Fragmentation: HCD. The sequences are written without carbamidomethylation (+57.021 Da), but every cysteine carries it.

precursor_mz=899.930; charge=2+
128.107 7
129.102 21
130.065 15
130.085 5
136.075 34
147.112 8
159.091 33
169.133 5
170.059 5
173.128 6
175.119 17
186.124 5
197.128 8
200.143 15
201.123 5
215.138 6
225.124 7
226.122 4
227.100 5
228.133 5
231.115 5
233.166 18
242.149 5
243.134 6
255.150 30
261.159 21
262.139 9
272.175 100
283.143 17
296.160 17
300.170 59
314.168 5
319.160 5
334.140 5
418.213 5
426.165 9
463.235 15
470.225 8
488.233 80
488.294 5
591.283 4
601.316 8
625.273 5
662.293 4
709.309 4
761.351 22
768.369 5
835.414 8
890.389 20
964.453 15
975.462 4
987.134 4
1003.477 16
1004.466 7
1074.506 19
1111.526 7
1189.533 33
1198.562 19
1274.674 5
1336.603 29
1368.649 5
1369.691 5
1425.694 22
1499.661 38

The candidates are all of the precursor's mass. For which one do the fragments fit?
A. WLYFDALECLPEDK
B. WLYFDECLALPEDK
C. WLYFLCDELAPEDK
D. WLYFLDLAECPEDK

Answer A: WLYFDALECLPEDK.

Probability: 0.90
Marked peaks:
* 129.102 = y1-H2O
* 130.085 = y1-NH3
* 136.075 = Y immonium
* 147.112 = y1
* 159.091 = W immonium
* 215.138 = int. LE-CO
* 225.124 = int. LE-H2O
* 227.100 = int. PE
* 243.134 = int. LE
* 262.139 = y2
* 272.175 = a2
* 296.160 = int. ALE-H2O
* 300.170 = b2
* 314.168 = int. ALE
* 334.140 = int. FDA
* 426.165 = int. YFD
* 463.235 = b3
* 470.225 = y4-H2O
* 488.233 = y4
* 601.316 = y5
* 761.351 = y6
* 890.389 = y7
* 1003.477 = y8
* 1074.506 = y9
* 1189.533 = y10
* 1336.603 = y11
* 1499.661 = y12